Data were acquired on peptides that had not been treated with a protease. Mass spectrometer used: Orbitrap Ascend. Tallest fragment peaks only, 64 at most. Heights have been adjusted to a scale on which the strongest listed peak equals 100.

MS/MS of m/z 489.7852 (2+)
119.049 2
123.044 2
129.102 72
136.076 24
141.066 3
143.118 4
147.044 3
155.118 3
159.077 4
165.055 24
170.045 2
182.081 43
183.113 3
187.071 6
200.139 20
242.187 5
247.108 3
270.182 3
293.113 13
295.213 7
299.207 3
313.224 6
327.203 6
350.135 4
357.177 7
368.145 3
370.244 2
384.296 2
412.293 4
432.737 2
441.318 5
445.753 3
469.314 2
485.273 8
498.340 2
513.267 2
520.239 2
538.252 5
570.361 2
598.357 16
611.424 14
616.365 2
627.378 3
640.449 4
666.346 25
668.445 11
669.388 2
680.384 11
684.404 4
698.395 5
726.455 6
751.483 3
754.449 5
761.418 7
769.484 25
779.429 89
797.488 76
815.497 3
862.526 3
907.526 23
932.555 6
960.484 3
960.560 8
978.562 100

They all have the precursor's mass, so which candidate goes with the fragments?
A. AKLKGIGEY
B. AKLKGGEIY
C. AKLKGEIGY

A: AKLKGIGEY. Matched b and y fragment ions: 13 for A, 11 for B and 11 for C.

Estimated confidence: very strong, 99%
Annotation:
| m/z | ion |
|---|---|
| 136.076 | imm Y |
| 159.077 | int(GE-CO) |
| 182.081 | y1+ |
| 183.113 | b2-NH3+ |
| 187.071 | int(GE) |
| 200.139 | b2+ |
| 242.187 | int(KL) |
| 293.113 | y2-H2O+ |
| 295.213 | b3-H2O+ |
| 299.207 | int(LKG) |
| 313.224 | b3+ |
| 350.135 | y3-H2O+ |
| 357.177 | int(GIGE) |
| 368.145 | y3+ |
| 412.293 | int(LKGI) |
| 441.318 | b4+ |
| 445.753 | y8-NH3++ |
| 498.340 | b5+ |
| 520.239 | y5-H2O+ |
| 538.252 | y5+ |
| 611.424 | b6+ |
| 640.449 | a7+ |
| 666.346 | y6+ |
| 668.445 | b7+ |
| 761.418 | y7-H2O+ |
| 779.429 | y7+ |
| 797.488 | b8+ |
| 907.526 | y8+ |
| 978.562 | precursor+ |